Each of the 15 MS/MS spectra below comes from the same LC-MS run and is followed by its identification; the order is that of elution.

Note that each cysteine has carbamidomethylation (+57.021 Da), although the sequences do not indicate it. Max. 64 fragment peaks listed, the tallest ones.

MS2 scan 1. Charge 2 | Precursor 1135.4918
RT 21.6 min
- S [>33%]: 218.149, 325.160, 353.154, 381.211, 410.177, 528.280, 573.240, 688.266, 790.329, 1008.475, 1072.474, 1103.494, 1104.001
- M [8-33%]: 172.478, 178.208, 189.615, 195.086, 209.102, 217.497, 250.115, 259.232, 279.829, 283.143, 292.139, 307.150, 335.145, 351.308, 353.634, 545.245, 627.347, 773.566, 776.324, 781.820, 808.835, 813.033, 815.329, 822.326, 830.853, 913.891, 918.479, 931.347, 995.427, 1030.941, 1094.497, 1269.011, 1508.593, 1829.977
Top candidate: GGTHGYDNENKDM[Oxidation]HAVFYAK
Est. probability: 90%
Also possible: none close
Monoisotopic mass: 2268.9858 Da | Precursor neutral mass: 2268.969 Da
Peaks accounted for: 218.15: y_2, 325.16: a_4, 335.15: b_4-H2O, 353.15: b_4, 381.21: y_3, 410.18: b_5, 528.28: y_4, 545.25: a_6, 573.24: b_6, 627.35: y_5, 688.27: b_7, 822.33: b_15++, 918.48: y_8-CH4SO, 931.35: b_9, 1103.49: precursor-CH4SO++, 1104.00: precursor-CH4SO++ iso1

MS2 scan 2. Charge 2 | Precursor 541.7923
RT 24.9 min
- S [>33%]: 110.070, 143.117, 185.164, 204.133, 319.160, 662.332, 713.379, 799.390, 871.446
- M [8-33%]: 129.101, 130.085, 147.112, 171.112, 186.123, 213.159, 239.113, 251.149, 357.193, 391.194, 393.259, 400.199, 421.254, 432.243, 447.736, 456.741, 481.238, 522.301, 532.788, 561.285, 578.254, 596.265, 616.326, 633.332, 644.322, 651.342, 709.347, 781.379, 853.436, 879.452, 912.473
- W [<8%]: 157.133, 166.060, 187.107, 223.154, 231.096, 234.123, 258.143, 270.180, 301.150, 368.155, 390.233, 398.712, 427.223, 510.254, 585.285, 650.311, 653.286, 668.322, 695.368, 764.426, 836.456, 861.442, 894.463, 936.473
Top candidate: GILHTEIDGK
Est. probability: 99%
Also possible: none close
Monoisotopic mass: 1081.5768 Da | Precursor neutral mass: 1081.570 Da
Peaks accounted for: 110.07: Imm-H, 129.10: y_1-H2O, 130.09: y_1-NH3, 143.12: a_2, 147.11: y_1, 171.11: b_2, 186.12: y_2-H2O, 187.11: y_2-NH3, 204.13: y_2, 223.15: int LH-CO, 231.10: int TE, 239.11: int HT, 251.15: int LH, 301.15: y_3-H2O, 319.16: y_3, 368.16: int HTE, 391.19: y_7-H2O++, 393.26: a_4, 400.20: y_7++, 421.25: b_4, 432.24: y_4, 447.74: y_8-H2O++, 456.74: y_8++, 481.24: int LHTE, 522.30: b_5, 532.79: precursor-H2O++, 561.29: y_5, 633.33: b_6-H2O, 644.32: y_6-H2O, 651.34: b_6, 662.33: y_6, 764.43: b_7, 781.38: y_7-H2O, 799.39: y_7, 861.44: b_8-H2O, 879.45: b_8, 894.46: y_8-H2O, 912.47: y_8, 936.47: b_9
Further peaks fit a co-eluting peptide: LVGTPPESVGK, 2+, precursor 542.30. Ions: 213.16: b_2, 270.18: b_3, 390.23: y_4, 616.33: y_6, 713.38: y_7, 871.45: y_9

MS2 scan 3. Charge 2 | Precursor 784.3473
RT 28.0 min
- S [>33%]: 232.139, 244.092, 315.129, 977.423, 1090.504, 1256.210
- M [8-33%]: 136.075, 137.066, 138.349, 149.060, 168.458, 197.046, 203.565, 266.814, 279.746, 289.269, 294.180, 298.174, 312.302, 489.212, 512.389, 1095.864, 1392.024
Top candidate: NEAYIFCHSVDGR
Est. probability: 90%
Also possible: none close
Monoisotopic mass: 1566.6885 Da | Precursor neutral mass: 1566.680 Da
Peaks accounted for: 136.08: Imm-Y, 232.14: y_2, 244.09: b_2, 315.13: b_3, 489.21: y_8++, 977.42: y_8, 1090.50: y_9

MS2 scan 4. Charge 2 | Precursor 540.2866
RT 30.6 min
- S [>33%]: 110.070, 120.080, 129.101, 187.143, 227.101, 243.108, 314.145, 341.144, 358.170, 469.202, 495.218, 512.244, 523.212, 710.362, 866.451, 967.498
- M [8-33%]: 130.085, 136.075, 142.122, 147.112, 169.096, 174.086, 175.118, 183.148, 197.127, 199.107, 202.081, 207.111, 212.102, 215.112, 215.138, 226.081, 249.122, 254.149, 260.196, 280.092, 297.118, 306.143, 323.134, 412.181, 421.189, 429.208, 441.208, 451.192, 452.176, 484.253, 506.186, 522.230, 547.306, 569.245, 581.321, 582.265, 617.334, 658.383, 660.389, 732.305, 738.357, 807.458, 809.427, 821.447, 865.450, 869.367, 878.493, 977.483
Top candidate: NSAFLGTELK
Est. probability: 90%
Also possible: none close
Monoisotopic mass: 1078.5659 Da | Precursor neutral mass: 1078.559 Da
Peaks accounted for: 120.08: Imm-F, 129.10: y_1-H2O, 130.09: y_1-NH3, 147.11: y_1, 174.09: a_2, 202.08: b_2, 260.20: y_2, 547.31: y_5, 660.39: y_6, 807.46: y_7, 878.49: y_8

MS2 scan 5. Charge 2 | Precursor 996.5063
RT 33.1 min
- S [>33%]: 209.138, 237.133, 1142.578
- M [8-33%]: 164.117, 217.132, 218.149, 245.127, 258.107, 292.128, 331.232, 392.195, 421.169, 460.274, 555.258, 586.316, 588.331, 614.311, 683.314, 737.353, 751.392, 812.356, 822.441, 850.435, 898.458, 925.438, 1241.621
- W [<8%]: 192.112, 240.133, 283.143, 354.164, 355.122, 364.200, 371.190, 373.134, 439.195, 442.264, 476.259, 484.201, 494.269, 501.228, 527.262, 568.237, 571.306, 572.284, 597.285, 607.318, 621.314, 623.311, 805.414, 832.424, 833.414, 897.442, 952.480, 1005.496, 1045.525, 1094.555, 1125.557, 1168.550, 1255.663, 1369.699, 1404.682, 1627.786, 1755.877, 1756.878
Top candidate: HVKEENLPFFYQELAK
Est. probability: 99%
Also possible: none close
Monoisotopic mass: 1991.0153 Da | Precursor neutral mass: 1990.998 Da
Peaks accounted for: 209.14: a_2, 217.13: int PF-CO, 218.15: y_2, 237.13: b_2, 245.13: int PF, 258.11: int QE, 292.13: int YQ, 331.23: y_3, 355.12: int EEN-H2O, 371.19: int QEL, 373.13: int EEN, 392.20: int PFF, 421.17: int YQE, 439.20: int FYQ, 442.26: y_4-H2O, 460.27: y_4, 476.26: b_4-H2O, 494.27: b_4, 501.23: int KEEN, 555.26: int PFFY, 568.24: int FYQE, 571.31: y_5-NH3, 588.33: y_5, 621.31: b_10++, 623.31: b_5, 683.31: int PFFYQ, 737.35: b_6, 751.39: y_6, 812.36: int PFFYQE, 822.44: a_7, 832.42: b_7-H2O, 833.41: b_7-NH3, 850.44: b_7, 898.46: y_7, 1045.53: y_8, 1094.56: b_9, 1125.56: y_9-NH3, 1142.58: y_9, 1241.62: b_10, 1255.66: y_10, 1369.70: y_11, 1404.68: b_11, 1627.79: y_13, 1755.88: y_14, 1756.88: y_14 iso1

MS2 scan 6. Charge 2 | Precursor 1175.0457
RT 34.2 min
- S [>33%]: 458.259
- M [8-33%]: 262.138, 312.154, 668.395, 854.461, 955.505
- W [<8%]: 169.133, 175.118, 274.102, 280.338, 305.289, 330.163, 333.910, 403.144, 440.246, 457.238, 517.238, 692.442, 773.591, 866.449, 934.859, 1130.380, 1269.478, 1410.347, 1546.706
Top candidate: ITDGESTVDESM[Oxidation]ITGEPIPVDK
Est. probability: 90%
Also possible: none close
Monoisotopic mass: 2348.0941 Da | Precursor neutral mass: 2348.077 Da
Peaks accounted for: 262.14: y_2, 274.10: int TDG, 312.15: b_3-H2O, 330.16: b_3, 403.14: int TDGE, 440.25: y_4-H2O, 458.26: y_4, 668.40: y_6, 854.46: y_8, 955.51: y_9

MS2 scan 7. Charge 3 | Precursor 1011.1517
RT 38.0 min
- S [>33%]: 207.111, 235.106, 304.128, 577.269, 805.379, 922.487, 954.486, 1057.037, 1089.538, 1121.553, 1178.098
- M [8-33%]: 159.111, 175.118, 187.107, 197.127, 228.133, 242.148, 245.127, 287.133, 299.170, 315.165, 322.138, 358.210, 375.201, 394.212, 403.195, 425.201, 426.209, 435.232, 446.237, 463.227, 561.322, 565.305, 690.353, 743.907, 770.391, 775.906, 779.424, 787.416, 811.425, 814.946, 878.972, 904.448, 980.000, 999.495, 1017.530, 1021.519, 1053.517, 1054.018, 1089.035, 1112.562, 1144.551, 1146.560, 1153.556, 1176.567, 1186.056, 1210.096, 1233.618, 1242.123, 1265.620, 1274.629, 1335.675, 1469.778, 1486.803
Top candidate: AYSVQLEAM[Oxidation]DSQAAPFIITQPEFM[Oxidation]RR
Est. probability: 90%
Also possible: none close
Monoisotopic mass: 3030.4579 Da | Precursor neutral mass: 3030.433 Da
Peaks accounted for: 175.12: y_1, 207.11: a_2, 235.11: b_2, 287.13: int SQA, 304.13: b_3-H2O, 315.17: int SVQ, 322.14: b_3, 358.21: int PFI, 394.21: y_6-CH4SO++, 403.20: b_4-H2O, 426.21: y_6++, 561.32: y_4-CH4SO, 743.91: y_12-CH4SO++, 775.91: y_12++, 779.42: y_13-CH4SO++, 787.42: y_6-CH4SO, 811.43: y_13++, 922.49: y_16-CH4SO++, 954.49: y_16++, 1176.57: y_9-NH3, 1486.80: y_12-CH4SO

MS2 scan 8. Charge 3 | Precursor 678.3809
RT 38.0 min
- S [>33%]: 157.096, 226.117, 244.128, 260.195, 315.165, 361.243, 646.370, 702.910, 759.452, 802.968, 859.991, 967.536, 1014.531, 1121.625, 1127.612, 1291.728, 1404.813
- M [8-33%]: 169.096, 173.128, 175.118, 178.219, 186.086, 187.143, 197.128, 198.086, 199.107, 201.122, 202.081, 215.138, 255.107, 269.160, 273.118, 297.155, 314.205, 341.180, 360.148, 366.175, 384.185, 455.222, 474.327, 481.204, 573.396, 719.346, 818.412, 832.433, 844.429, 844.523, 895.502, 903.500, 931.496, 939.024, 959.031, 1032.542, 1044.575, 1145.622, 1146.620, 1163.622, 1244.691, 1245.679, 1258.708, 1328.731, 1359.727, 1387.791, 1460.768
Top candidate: VGSANSLLGLNYRDVITIK
Est. probability: 99%
Also possible: none close
Monoisotopic mass: 2032.1317 Da | Precursor neutral mass: 2032.121 Da
Peaks accounted for: 157.10: b_2, 173.13: int SL-CO, 186.09: int AN, 187.14: int IT-CO, 197.13: int IT-H2O, 201.12: int SL, 202.08: int NS, 215.14: int IT, 226.12: b_3-H2O, 244.13: b_3, 255.11: int SAN-H2O, 260.20: y_2, 273.12: int SAN, 297.16: b_4-H2O, 314.21: int SLL, 315.17: b_4, 360.15: int SANS, 361.24: y_3, 474.33: y_4, 573.40: y_5, 646.37: y_11++, 702.91: y_12++, 759.45: y_13++, 802.97: y_14++, 844.52: y_7, 859.99: y_15++, 895.50: y_16++, 939.02: y_17++, 967.54: y_18++, 1121.63: y_9, 1291.73: y_11, 1387.79: y_12-NH3, 1404.81: y_12

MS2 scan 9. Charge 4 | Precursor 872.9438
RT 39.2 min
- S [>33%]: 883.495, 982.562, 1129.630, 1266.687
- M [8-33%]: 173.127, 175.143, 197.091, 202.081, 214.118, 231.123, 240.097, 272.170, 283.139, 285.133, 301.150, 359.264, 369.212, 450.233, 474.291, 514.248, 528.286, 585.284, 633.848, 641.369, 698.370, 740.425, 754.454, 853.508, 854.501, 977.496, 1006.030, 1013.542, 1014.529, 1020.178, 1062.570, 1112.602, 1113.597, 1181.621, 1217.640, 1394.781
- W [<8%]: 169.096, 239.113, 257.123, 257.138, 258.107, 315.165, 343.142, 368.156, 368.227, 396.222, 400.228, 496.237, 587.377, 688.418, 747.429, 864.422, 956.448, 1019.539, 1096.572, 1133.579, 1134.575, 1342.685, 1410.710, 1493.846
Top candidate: VNSLQQEADAAHTIEATTDVKHFVELIQQPR
Est. probability: 99%
Also possible: none close
Monoisotopic mass: 3487.7696 Da | Precursor neutral mass: 3487.746 Da
Peaks accounted for: 197.09: b_2-NH3, 202.08: int NS, 214.12: b_2, 239.11: int HT, 240.10: int QE-H2O, 257.12: int QQ, 257.14: int HF-CO, 258.11: int QE, 272.17: y_2, 283.14: b_3-H2O, 285.13: int HF, 301.15: b_3, 315.17: int NSL, 396.22: b_4-H2O, 400.23: y_3, 528.29: y_4, 633.85: y_10++, 641.37: y_5, 747.43: y_12++, 754.45: y_6, 883.50: y_7, 982.56: y_8, 1006.03: y_17++, 1062.57: y_18++, 1112.60: y_9-NH3, 1129.63: y_9, 1181.62: y_20++, 1266.69: y_10, 1394.78: y_11, 1493.85: y_12

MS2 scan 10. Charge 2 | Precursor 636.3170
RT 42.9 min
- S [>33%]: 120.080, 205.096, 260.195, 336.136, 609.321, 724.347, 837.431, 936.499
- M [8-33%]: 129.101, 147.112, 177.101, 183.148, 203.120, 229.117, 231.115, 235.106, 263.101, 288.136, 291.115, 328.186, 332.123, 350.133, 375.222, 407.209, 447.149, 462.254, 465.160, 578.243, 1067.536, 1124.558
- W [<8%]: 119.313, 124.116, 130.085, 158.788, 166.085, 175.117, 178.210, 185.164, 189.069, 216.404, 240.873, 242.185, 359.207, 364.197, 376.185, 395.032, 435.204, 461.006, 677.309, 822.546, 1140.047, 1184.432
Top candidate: FGMVIDFSDLK
Est. probability: 99%
Also possible: none close
Monoisotopic mass: 1270.6268 Da | Precursor neutral mass: 1270.619 Da
Peaks accounted for: 120.08: Imm-F, 129.10: y_1-H2O, 130.09: y_1-NH3, 147.11: y_1, 177.10: a_2, 189.07: int GM, 203.12: int MV-CO, 205.10: b_2, 229.12: int ID, 231.12: int MV, 235.11: int FS, 242.19: y_2-H2O, 260.20: y_2, 263.10: int DF, 288.14: int GMV, 328.19: int VID, 332.12: int DFS-H2O, 336.14: b_3, 350.13: int DFS, 375.22: y_3, 376.19: int IDF, 407.21: a_4, 435.20: b_4, 462.25: y_4, 465.16: int DFSD, 609.32: y_5, 724.35: y_6, 837.43: y_7, 936.50: y_8, 1067.54: y_9, 1124.56: y_10

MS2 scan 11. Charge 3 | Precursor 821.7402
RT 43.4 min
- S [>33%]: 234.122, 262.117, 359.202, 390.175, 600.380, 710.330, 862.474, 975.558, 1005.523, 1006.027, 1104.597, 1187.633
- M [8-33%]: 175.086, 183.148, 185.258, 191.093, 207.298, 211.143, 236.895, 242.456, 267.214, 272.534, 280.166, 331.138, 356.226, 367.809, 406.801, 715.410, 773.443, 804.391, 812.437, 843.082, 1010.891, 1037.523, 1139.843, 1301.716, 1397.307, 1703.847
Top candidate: NFQPPISGEEIM[Oxidation]EIFDLKPSR
Est. probability: 90%
Also possible: none close
Monoisotopic mass: 2462.2152 Da | Precursor neutral mass: 2462.199 Da
Peaks accounted for: 183.15: int PI-CO, 211.14: int PI, 234.12: a_2, 262.12: b_2, 359.20: y_3, 390.18: b_3, 600.38: y_5, 715.41: y_6, 862.47: y_7, 975.56: y_8, 1005.52: y_18-CH4SO++, 1006.03: y_18-CH4SO++ iso1, 1037.52: y_18++, 1104.60: y_9, 1187.63: y_10-CH4SO

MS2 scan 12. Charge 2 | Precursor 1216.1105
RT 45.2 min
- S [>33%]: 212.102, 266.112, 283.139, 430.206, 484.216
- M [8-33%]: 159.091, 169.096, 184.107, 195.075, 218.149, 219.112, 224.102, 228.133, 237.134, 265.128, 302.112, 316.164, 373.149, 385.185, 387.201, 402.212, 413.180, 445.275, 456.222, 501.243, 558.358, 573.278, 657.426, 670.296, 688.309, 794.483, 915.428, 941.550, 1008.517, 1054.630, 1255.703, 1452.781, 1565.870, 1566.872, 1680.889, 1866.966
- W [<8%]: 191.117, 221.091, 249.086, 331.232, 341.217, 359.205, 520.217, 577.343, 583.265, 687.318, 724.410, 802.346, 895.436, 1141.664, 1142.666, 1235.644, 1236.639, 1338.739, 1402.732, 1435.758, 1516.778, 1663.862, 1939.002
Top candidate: NPAFAWDLNM[Oxidation]NSLFHVLNLAK
Est. probability: 99%
Also possible: none close
Monoisotopic mass: 2430.2154 Da | Precursor neutral mass: 2430.206 Da
Peaks accounted for: 159.09: Imm-W, 169.10: int PA, 184.11: a_2, 191.12: int AF-CO, 195.08: b_2-NH3, 212.10: b_2, 218.15: y_2, 219.11: int AF, 228.13: int LN, 237.13: int HV, 265.13: b_3-H2O, 266.11: b_3-NH3, 283.14: b_3, 302.11: int WD, 316.16: int PAF, 331.23: y_3, 341.22: int LNL, 373.15: int AWD, 387.20: int PAFA, 402.21: a_4, 413.18: b_4-NH3, 430.21: b_4, 445.28: y_4, 484.22: b_5-NH3, 501.24: b_5, 520.22: int FAWD, 558.36: y_5, 573.28: int PAFAW, 657.43: y_6, 670.30: b_6-NH3, 687.32: b_6, 688.31: int PAFAWD, 794.48: y_7, 802.35: b_7, 915.43: b_8, 941.55: y_8, 1054.63: y_9, 1141.66: y_10, 1142.67: y_10 iso1, 1255.70: y_11, 1338.74: y_12-CH4SO, 1402.73: y_12, 1452.78: y_13-CH4SO, 1516.78: y_13, 1565.87: y_14-CH4SO, 1566.87: y_14-CH4SO iso1, 1680.89: y_15-CH4SO, 1866.97: y_16-CH4SO

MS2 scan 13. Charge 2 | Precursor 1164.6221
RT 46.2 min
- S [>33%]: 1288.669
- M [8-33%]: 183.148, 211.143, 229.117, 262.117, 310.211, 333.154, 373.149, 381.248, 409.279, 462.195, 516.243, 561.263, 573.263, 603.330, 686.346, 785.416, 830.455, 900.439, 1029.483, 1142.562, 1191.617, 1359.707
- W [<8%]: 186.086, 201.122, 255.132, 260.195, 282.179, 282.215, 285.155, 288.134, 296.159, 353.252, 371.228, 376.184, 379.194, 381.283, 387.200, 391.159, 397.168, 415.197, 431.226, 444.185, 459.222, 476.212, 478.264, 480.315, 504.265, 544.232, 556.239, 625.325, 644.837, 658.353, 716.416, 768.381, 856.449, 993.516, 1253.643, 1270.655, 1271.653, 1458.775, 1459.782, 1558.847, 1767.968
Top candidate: VEFNAPLVVAPPTYNIVDELK
Est. probability: 99%
Also possible: none close
Monoisotopic mass: 2327.2413 Da | Precursor neutral mass: 2327.230 Da
Peaks accounted for: 183.15: int PL-CO, 186.09: int NA, 201.12: a_2, 211.14: int PL, 229.12: b_2, 260.20: y_2, 262.12: int FN, 282.18: int APL, 296.16: int PPT, 310.21: int PLV, 333.15: int FNA, 371.23: y_3-H2O, 373.15: int EFN-H2O, 376.18: b_3, 381.25: int APLV, 391.16: int EFN, 409.28: int PLVV, 459.22: int PPTY, 462.20: int EFNA, 476.21: int PTYN, 480.32: int PLVVA, 504.27: y_4, 544.23: b_5-NH3, 561.26: b_5, 573.26: int PPTYN, 603.33: y_5, 644.84: y_11++, 686.35: int PPTYNI, 716.42: y_6, 830.46: y_7, 993.52: y_8, 1191.62: y_10, 1270.66: y_11-H2O, 1271.65: y_11-NH3, 1288.67: y_11, 1359.71: y_12, 1458.78: y_13, 1459.78: y_13 iso1, 1767.97: y_16

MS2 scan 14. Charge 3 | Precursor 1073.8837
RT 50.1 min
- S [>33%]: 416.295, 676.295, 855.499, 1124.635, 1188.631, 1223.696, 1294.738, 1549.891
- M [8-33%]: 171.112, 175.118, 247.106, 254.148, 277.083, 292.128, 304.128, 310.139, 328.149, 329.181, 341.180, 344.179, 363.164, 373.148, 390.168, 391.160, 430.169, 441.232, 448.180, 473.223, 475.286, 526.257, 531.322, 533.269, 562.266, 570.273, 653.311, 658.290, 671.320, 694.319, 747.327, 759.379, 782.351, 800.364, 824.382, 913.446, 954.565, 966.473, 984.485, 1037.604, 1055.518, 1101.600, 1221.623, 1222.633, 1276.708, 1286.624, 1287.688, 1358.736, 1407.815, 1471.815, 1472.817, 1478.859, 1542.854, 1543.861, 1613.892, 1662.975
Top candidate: LGTSFGMPTELETEIAALAVSM[Oxidation]VPNIDKIR
Est. probability: 90%
Also possible: none close
Monoisotopic mass: 3218.6567 Da | Precursor neutral mass: 3218.629 Da
Peaks accounted for: 171.11: b_2, 175.12: y_1, 254.15: b_3-H2O, 292.13: int SFG, 310.14: int PTE-H2O, 328.15: int PTE, 341.18: b_4-H2O, 344.18: int TEL, 416.30: y_3, 441.23: int PTEL, 473.22: int TELE, 531.32: y_4, 570.27: int PTELE, 671.32: int PTELET, 694.32: b_7, 855.50: y_7, 954.57: y_8, 1037.60: y_9-CH4SO, 1101.60: y_9, 1124.64: y_10-CH4SO, 1188.63: y_10, 1223.70: y_11-CH4SO, 1287.69: y_11, 1294.74: y_12-CH4SO, 1358.74: y_12, 1407.82: y_13-CH4SO, 1471.82: y_13, 1472.82: y_13 iso1, 1478.86: y_14-CH4SO, 1542.85: y_14, 1543.86: y_14 iso1, 1549.89: y_15-CH4SO, 1613.89: y_15, 1662.98: y_16-CH4SO

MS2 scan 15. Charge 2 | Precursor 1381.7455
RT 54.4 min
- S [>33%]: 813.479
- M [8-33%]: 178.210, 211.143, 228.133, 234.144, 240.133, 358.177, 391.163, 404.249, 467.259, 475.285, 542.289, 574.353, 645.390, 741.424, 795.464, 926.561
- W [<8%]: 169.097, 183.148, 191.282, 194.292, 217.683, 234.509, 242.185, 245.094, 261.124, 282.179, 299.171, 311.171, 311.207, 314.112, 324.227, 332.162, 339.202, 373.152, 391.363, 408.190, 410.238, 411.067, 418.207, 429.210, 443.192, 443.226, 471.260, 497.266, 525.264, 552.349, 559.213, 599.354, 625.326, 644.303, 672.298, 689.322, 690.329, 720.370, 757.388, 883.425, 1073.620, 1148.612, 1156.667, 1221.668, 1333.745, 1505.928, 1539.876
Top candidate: LNASGVM[Oxidation]PIIFAQAIM[Oxidation]FIPAAVAGLSK
Est. probability: 99%
Also possible: none close
Monoisotopic mass: 2761.4911 Da | Precursor neutral mass: 2761.476 Da
Peaks accounted for: 169.10: int PA, 183.15: int PI-CO, 211.14: int PI, 228.13: b_2, 234.14: y_2, 240.13: int PAA, 245.09: int M[Oxidation]P, 261.12: int IM[Oxidation], 282.18: int IPA, 299.17: b_3, 324.23: int PII, 332.16: int AIM[Oxidation], 339.20: int PAAV, 358.18: int M[Oxidation]PI, 391.16: int SGVM[Oxidation], 404.25: y_4, 408.19: int IM[Oxidation]F, 410.24: int PAAVA, 418.21: int FAQA, 443.23: b_5, 467.26: int PAAVAG, 471.26: int M[Oxidation]PII, 475.29: y_5, 525.26: b_6-NH3, 542.29: b_6, 574.35: y_6, 625.33: b_7-CH4SO, 645.39: y_7, 672.30: b_7-NH3, 689.32: b_7, 795.46: y_9-H2O, 813.48: y_9, 926.56: y_10, 1073.62: y_11, 1156.67: y_12-CH4SO, 1333.75: y_13, 1539.88: y_16-CH4SO

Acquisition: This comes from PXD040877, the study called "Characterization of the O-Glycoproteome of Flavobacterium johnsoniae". The sample analysed here came from Flavobacterium johnsoniae UW101. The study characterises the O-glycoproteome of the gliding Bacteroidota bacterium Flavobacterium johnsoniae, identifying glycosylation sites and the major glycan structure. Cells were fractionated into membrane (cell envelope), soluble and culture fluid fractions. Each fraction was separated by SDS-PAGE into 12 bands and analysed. Experimental condition: strain: UW101; material: soluble fraction; extract: SDS-PAGE gel bands, trypsin digest. The proteins were cleaved with trypsin. Run on Orbitrap Fusion Lumos.